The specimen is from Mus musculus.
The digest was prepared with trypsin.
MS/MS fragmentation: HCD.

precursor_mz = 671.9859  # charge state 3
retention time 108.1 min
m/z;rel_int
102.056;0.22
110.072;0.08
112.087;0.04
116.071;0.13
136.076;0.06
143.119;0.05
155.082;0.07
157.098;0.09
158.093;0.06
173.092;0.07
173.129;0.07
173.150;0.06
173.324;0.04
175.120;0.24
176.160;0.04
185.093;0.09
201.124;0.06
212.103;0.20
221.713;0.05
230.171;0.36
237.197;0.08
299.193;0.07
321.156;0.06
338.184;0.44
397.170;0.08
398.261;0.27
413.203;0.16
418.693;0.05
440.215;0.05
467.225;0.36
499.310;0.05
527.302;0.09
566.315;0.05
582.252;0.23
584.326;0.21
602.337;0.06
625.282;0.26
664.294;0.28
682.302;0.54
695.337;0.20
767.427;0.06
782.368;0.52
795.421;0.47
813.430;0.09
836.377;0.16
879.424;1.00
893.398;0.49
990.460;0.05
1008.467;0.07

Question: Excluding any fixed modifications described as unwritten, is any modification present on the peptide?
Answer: Yes, this peptide has a TMT 6/10/11-plex tag on the N-terminus and phosphorylation on S1.

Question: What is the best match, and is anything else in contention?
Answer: (tmt)-S(ph)VEGPGGLEPSLDEYR
Chance of being right: 0.99

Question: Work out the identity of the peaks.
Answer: 879.424 = y7 | 682.302 = b4 | 782.368 = y6 | 893.398 = b7 | 795.421 = b7-H3PO4 | 338.184 = y2 | 230.171 = tag ion | 467.225 = y3 | 664.294 = b4-H2O | 398.261 = b2-H3PO4 | 625.282 = b3 | 175.120 = y1 | 582.252 = y4 | 102.056 = Imm-E | 584.326 = b4-H3PO4 | 695.337 = y5 | 212.103 = int(GPG) | 413.203 = int(PSLD) | 836.377 = b6 | 527.302 = b3-H3PO4 | 185.093 = int(PS) | 157.098 = int(PS-CO) | 397.170 = b1 | 173.129 = int(SL-CO) | 155.082 = int(GP) | 1008.467 = y8 | 201.124 = int(SL) | 321.156 = y2-NH3 | 136.076 = Imm-Y | 158.093 = y1-NH3 | 990.460 = y8-H2O | 440.215 = y7++ | 112.087 = Imm-R-NH3

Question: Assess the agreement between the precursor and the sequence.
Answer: Theoretical m/z = 671.9838, thus error = +3.2 ppm.

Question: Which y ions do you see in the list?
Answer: y1, y2, y3, y4, y5, y6, y7 and y8.

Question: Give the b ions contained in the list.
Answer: b1, b3, b4, b6 and b7.